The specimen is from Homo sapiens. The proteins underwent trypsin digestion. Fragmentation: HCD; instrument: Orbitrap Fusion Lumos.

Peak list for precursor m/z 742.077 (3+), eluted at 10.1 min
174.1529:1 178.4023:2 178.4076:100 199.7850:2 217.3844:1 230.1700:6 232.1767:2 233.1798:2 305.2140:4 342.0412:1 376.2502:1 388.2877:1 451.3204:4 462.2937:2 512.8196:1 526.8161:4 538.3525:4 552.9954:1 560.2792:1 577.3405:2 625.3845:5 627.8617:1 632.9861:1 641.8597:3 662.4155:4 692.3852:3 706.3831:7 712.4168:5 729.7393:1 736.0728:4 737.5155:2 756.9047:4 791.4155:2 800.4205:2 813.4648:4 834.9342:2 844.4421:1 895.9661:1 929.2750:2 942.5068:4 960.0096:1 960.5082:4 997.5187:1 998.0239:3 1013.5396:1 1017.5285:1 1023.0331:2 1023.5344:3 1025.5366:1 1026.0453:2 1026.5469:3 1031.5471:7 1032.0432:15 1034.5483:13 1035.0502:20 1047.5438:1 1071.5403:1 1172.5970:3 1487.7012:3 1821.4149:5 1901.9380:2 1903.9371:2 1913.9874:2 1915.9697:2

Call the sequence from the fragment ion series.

The neutral mass of the precursor (m/z 742.077, 3+) is 2223.209 Da.

Take water plus a proton (19.018) as the start and read the y series from the C-terminus:
y1 451.3204: +432.3026 = K(+304.21)
y2 538.3525: +87.0321 = S
y3 625.3845: +87.0320 = S
y4 712.4168: +87.0323 = S
y5 813.4648: +101.0480 = T
y6 942.5068: +129.0420 = E
y7 1071.5403: +129.0335 = E
y8 1172.5970: +101.0567 = T
y(n) 1487.7012: +315.1042 = a gap that could be E + W
Spacing between the final y ion and MH+: 736.52 = K(+304.21) with the terminal +304.21

These steps get as far as (tmtpro)-K(tmtpro)[315.1042]TEETSSSK(tmtpro), leaving the gaps open.

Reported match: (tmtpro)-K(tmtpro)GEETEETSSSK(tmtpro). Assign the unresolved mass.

- GEE: calculated 315.107, observed 315.1042
Calculated mass 2223.205 Da; observed 2223.209 Da.

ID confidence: near certain, 99%
Interpreted peaks: 305.2140 is whole tag, 451.3204 is y1, 462.2937 is b3^2, 526.8161 is b4^2, 538.3525 is y2, 577.3405 is b5^2, 625.3845 is y3, 641.8597 is b6^2, 706.3831 is b7^2, 712.4168 is y4, 736.0728 is p-H2O^3, 737.5155 is b1, 756.9047 is b8^2, 791.4155 is b9-H2O^2, 800.4205 is b9^2, 813.4648 is y5, 834.9342 is b10-H2O^2, 942.5068 is y6, 1071.5403 is y7, 1172.5970 is y8, 1487.7012 is y11